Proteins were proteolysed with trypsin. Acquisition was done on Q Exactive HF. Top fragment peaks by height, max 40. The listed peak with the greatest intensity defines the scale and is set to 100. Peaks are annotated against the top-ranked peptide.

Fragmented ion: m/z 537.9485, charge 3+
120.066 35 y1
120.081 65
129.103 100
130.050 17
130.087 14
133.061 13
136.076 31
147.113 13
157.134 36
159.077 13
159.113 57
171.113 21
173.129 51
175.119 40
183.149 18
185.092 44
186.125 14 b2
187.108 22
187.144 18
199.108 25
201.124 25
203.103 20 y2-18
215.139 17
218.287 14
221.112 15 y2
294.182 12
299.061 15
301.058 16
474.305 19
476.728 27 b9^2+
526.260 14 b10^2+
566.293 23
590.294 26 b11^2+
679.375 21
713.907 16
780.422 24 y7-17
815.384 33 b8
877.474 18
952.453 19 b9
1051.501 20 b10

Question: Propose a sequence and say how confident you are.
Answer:
1. KGDATNLDHVQVLTT (99%)

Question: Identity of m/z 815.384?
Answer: The ion b8 accounts for m/z 815.384: the first 8 residues (KGDATNLD), charge 1+.